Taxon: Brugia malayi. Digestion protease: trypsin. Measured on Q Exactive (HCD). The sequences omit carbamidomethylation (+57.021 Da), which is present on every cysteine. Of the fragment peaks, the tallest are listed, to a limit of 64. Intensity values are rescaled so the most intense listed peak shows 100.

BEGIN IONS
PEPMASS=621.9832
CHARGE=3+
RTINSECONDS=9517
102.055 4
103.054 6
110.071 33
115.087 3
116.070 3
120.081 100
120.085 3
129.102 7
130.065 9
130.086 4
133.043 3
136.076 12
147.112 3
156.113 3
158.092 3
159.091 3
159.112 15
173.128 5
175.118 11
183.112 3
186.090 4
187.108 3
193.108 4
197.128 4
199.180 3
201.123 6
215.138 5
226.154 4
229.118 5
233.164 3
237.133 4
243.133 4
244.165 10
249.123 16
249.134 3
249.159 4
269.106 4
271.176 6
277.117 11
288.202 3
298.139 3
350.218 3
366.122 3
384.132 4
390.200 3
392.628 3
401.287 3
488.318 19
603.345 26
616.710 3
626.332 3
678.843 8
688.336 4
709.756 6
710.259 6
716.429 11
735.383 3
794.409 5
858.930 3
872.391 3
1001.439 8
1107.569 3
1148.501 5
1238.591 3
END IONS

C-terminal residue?
Arginine, R.

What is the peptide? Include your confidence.
FEIVHMDEFIDSLLR (confidence 0.99)

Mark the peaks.
102.055 -> imm. E, 110.071 -> imm. H, 120.081 -> imm. F, 158.092 -> y(1)-NH3, 173.128 -> int(SL-CO), 175.118 -> y(1), 183.112 -> int(SL-H2O), 201.123 -> int(SL), 215.138 -> int(EI-CO), 229.118 -> int(ID), 237.133 -> int(VH), 243.133 -> int(EI), 249.123 -> a(2), 269.106 -> int(HM), 271.176 -> y(2)-NH3, 277.117 -> b(2), 288.202 -> y(2), 350.218 -> int(IVH), 384.132 -> int(HMD), 390.200 -> b(3), 401.287 -> y(3), 488.318 -> y(4), 603.345 -> y(5), 626.332 -> b(5), 688.336 -> y(11)++, 716.429 -> y(6), 794.409 -> y(13)++, 858.930 -> y(14)++, 872.391 -> b(7), 1001.439 -> b(8), 1107.569 -> y(9), 1148.501 -> b(9), 1238.591 -> y(10)